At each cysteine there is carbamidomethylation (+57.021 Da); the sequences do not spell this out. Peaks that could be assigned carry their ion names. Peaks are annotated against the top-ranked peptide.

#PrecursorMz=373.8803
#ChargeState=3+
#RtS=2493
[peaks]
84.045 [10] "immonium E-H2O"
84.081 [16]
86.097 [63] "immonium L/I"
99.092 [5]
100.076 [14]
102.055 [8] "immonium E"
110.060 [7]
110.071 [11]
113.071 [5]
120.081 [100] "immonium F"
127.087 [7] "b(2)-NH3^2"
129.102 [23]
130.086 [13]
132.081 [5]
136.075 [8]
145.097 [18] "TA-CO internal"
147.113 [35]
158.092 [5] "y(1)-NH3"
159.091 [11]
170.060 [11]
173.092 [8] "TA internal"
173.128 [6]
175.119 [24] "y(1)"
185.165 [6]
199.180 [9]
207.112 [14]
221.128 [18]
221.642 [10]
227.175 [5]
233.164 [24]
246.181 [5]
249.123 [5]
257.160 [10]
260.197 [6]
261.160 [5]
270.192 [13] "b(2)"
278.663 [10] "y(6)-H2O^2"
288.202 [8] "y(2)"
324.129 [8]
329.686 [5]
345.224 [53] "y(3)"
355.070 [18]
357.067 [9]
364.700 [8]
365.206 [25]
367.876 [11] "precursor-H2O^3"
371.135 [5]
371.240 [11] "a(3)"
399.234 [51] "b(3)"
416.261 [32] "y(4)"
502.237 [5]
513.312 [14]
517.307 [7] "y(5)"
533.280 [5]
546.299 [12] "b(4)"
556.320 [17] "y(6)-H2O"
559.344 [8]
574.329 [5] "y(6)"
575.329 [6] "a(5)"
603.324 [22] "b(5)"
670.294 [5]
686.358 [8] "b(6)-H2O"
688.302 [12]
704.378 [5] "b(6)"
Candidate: RLEFGTAGLR
Estimated confidence: 99%
Close rivals: n/a
Calculated mass: 1118.6196 Da; Precursor mass error: -0.5 ppm; Share of listed intensity explained: 55%; Cleavages seen: 8 of 9; Protein match: Phosphoglucomutase-2 (100117450, A0A7M7LLI5); Residues: 52-61; Observed mass: 1118.619 Da; Residues whose order the peaks leave open: R1-L2

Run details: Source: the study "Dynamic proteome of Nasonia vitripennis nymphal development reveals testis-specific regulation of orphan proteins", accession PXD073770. The sample comes from Nasonia vitripennis. Protease: trypsin. Run on Q Exactive HF.